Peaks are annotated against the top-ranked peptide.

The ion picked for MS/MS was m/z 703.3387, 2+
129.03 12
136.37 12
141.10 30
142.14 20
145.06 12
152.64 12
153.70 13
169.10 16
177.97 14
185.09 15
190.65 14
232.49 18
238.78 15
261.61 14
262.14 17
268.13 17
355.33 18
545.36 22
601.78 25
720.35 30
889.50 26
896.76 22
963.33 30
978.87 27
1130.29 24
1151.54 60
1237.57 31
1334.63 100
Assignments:
- 262.14: y2 +DK
- 720.35: y6
- 1237.57: y11
- 1334.63: y12 +P
- 169.10: b2 +AP
- 141.10: a2
Proposed sequence: APSTSEISEIEDK (90%)
Modified residues: none
Chemical formula: C58H96N14O26
Monoisotopic mass: 1404.6620 Da
Error: +0.6 ppm
Matched intensity: 34%

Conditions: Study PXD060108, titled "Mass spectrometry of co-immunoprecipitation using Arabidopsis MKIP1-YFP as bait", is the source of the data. The sample derives from Arabidopsis thaliana. Recorded for this sample: strain: Col-0; extract: anti-YFP co-immunoprecipitate. Enzymatic digestion was performed using trypsin. Data were collected on Q Exactive. Fragment m/z values are singly charged equivalents where a charge could be assigned, and as recorded otherwise.